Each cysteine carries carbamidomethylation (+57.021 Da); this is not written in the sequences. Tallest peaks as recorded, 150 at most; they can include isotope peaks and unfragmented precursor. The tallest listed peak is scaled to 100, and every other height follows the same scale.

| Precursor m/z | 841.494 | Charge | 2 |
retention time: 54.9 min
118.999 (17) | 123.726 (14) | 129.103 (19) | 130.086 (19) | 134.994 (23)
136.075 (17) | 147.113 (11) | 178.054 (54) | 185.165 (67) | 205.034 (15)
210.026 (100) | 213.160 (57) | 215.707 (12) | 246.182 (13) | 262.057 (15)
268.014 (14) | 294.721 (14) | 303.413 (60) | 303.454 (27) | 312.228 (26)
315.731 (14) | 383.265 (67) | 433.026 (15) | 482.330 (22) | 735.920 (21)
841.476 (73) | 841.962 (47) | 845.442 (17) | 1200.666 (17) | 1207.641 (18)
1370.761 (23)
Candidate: VIVAVLNKENENIVK
Confidence in the match: 0.99
Runners-up: none in contention
Elemental formula: C75H132N20O23
Monoisotopic mass: 1680.9774 Da
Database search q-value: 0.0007
Protein's organism: Drosophila virilis
Peak identities: 129.103 y1-H2O, 130.086 y1-NH3, 147.113 y1, 185.165 a2, 213.160 b2, 246.182 y2, 312.228 b3, 383.265 b4, 482.330 b5, 845.442 y7, 1200.666 y10, 1370.761 y12

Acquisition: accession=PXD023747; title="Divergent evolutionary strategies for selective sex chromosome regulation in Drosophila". Sample organism: Drosophila virilis. Recorded for this sample: treatment: FLAG pull-down of MSL2vir-FLAG; extract: anti-FLAG affinity purification, on-bead tryptic digest. Protein cleavage by trypsin. Acquisition: HCD on Q Exactive HF.